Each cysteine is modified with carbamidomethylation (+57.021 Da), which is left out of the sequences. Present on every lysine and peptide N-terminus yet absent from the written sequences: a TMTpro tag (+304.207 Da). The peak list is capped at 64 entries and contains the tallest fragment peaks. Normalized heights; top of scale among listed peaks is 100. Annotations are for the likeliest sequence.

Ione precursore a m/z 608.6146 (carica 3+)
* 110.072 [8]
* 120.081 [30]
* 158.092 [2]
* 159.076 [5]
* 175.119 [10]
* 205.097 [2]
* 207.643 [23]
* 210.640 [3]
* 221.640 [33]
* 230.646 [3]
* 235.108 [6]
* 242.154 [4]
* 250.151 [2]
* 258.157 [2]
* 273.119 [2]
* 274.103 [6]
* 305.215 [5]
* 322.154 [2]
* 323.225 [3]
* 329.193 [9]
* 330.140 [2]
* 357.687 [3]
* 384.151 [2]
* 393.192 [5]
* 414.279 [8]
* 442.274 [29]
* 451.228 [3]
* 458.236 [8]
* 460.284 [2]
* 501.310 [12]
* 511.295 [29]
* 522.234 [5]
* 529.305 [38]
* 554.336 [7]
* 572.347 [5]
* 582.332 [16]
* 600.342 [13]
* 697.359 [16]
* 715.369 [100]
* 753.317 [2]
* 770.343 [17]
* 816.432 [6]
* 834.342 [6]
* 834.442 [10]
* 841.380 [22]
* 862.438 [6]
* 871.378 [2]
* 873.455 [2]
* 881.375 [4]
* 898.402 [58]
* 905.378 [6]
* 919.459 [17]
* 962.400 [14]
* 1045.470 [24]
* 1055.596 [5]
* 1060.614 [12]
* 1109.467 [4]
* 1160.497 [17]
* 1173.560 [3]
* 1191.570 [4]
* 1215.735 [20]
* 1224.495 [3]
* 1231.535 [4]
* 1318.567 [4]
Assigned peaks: b4 715.369; y9-64 898.402; b2 529.305; b1^2 221.640; imm(F) 120.081; b1 442.274; b2-18 511.295; y10-64 1045.470; y8-64 841.380; y11-64 1160.497; y7-64 770.343; b6 919.459; b3-18 582.332; b4-18 697.359; y9 962.400; b3 600.342; a2 501.310; y1 175.119; a5 834.442; y3-64 329.193; a1 414.279; y4-64 458.236; imm(H) 110.072; y8 905.378; y7 834.342; internal SAD 274.103; b5 862.438; y4 522.234; a3 572.347; y3 393.192; whole tag 305.215; internal SA 159.076; y12-64 1231.535; y13-64 1318.567; y10 1109.467; b6-18^2 451.228; y11 1224.495; internal FG 205.097; y2-64 258.157; y1-17 158.092; internal AD[-18.0106]SQ 384.151; y2 322.154
Best hit: HSADFGAD[-18.0106]SQEAM[+15.9949]R (prob. 50%); else HSADFGADS[-18.0106]QEAM[+15.9949]R (prob. 40%)
Protein match: Myoglobin (MB, A0A9F2N9H4)
Taxon: Python bivittatus
Measured neutral mass: 1822.822 Da

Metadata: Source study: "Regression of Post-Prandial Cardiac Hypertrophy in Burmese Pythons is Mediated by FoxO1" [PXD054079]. The sample derives from Python bivittatus. Recorded for this sample: material: heart ventricle tissue; mixed: pooled feeding timepoints (TMT multiplex). Digestion: trypsin. Tandem mass spectra were obtained on Q Exactive HF-X. Processing: isotope clusters collapsed and converted to charge 1; other peaks left as measured.